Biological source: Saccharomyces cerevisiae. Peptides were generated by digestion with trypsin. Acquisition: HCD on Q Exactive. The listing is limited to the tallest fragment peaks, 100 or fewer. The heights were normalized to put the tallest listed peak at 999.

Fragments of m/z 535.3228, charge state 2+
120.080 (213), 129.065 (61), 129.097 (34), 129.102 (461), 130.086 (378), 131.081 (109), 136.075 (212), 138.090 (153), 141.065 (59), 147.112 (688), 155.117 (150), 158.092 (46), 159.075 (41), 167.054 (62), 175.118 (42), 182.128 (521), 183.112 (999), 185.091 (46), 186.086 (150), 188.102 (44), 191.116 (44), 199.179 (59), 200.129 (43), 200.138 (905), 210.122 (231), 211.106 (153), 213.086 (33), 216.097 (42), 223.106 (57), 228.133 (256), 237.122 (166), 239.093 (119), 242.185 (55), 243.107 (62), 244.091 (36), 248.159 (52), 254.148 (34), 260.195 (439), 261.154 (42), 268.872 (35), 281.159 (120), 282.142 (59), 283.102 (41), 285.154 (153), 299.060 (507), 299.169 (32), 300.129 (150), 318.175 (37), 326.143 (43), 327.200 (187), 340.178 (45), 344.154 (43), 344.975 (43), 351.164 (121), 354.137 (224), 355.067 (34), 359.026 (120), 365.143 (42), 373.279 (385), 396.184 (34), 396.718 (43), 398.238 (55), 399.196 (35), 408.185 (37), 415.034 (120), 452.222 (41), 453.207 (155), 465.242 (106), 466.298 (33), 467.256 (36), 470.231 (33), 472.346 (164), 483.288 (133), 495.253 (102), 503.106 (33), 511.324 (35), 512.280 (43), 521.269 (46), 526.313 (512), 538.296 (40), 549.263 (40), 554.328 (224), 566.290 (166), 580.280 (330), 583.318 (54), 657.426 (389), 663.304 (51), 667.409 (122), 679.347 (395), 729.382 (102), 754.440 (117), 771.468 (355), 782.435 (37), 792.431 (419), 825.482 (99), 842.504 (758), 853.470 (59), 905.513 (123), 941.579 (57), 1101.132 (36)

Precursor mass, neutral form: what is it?
Applying (m/z − 1.00728) × 2 yields 1068.631 Da.

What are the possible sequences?
QVANGQVLIK
P(correct): 99%
Also possible: none

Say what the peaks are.
147.112 y1 | 260.195 y2 | 373.279 y3 | 472.346 y4 | 657.426 y6 | 771.468 y7 | 842.504 y8 | 941.579 y9 | 228.133 b2 | 299.169 b3 | 470.231 b5 | 129.102 y1-H2O | 130.086 y1-NH3 | 242.185 y2-H2O | 754.440 y7-NH3 | 825.482 y8-NH3 | 210.122 b2-H2O | 211.106 b2-NH3 | 281.159 b3-H2O | 282.142 b3-NH3 | 396.184 b4-NH3 | 452.222 b5-H2O | 453.207 b5-NH3 | 580.280 b6-H2O | 679.347 b7-H2O | 792.431 b8-H2O | 905.513 b9-H2O | 200.138 a2 | 526.313 precursor-H2O++ | 158.092 int. AN-CO | 186.086 int. AN | 243.107 int. ANG | 285.154 int. VAN | 300.129 int. NGQ | 398.238 int. GQVL | 399.196 int. NGQV